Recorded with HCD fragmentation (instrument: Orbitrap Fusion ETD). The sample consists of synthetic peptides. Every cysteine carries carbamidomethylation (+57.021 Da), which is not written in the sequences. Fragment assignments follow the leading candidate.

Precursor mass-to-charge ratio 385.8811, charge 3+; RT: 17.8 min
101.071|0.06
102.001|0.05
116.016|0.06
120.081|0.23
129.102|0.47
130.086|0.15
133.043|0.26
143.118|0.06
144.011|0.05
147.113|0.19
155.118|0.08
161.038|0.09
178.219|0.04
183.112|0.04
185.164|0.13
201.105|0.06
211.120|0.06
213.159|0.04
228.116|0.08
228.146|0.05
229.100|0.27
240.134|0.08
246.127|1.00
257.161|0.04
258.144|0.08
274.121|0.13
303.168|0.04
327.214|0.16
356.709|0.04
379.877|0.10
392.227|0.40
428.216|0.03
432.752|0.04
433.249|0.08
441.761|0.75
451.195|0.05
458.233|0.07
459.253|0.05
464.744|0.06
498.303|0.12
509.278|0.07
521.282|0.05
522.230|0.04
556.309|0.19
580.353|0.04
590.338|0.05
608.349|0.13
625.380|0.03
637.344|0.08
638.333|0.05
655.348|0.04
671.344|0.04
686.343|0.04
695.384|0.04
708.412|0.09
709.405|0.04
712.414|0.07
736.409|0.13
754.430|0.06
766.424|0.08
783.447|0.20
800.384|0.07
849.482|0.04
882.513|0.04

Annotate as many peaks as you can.
147.113 = y1+; 459.253 = y4+; 556.309 = y5+; 712.414 = y6+; 356.709 = y6++; 783.447 = y7+; 392.227 = y7++; 882.513 = y8+; 441.761 = y8++; 498.303 = y9++; 274.121 = b2+; 129.102 = y1-H2O+; 130.086 = y1-NH3+; 257.161 = y2-H2O+; 258.144 = y2-NH3+; 695.384 = y6-NH3+; 766.424 = y7-NH3+; 432.752 = y8-H2O++; 433.249 = y8-NH3++; 133.043 = a1+; 246.127 = a2+; 379.877 = prec-H2O+++; 185.164 = int(LV-CO); 213.159 = int(LV); 228.146 = int(AR); 327.214 = int(VAR); 101.071 = Q immonium

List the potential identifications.
CLVARPPSQK [99%]

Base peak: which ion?
It is a2+ at m/z 246.127: the first 2 residues (CL), charge 1+, minus CO.

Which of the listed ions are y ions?
y1, y4, y5, y6, y7, y8 and y9.